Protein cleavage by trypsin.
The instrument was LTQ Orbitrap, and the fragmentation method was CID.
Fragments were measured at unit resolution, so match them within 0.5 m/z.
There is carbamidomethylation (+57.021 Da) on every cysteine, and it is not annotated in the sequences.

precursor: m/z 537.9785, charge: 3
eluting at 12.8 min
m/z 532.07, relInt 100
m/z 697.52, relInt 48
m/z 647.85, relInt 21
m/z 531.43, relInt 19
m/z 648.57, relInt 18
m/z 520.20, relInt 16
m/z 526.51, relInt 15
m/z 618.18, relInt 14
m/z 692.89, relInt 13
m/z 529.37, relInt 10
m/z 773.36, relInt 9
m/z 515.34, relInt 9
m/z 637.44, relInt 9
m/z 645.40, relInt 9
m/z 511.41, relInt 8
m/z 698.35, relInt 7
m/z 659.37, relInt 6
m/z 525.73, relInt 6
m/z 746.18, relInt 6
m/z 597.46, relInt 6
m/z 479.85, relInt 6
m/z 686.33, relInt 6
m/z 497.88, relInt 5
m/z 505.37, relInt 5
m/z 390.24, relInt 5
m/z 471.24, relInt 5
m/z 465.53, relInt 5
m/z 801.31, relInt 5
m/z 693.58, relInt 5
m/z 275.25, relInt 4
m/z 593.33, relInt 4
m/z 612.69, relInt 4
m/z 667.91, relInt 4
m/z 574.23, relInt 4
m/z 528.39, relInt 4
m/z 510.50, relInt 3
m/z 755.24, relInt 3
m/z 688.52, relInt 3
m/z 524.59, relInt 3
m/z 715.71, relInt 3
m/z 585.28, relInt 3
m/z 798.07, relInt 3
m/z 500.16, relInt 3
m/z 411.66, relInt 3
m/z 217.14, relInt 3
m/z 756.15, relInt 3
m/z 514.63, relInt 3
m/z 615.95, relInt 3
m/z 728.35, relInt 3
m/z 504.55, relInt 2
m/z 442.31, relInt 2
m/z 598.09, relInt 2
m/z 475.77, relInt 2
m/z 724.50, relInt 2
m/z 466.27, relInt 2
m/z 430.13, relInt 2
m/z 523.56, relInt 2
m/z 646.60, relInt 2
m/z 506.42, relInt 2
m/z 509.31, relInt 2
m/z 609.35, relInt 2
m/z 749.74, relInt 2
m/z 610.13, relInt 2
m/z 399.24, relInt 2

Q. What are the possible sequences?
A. QVAKVQGQQANTVIK
How sure: 95%

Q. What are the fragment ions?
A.
645.40: y6
773.36: y7
692.89: y13++
526.51: b5
520.20: b10++
648.57: y12-H2O++
637.44: b6-NH3
532.07: precursor-H2O+++

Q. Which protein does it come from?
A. Extracellular protein (lp_2809, F9URS2), residues 200 to 214.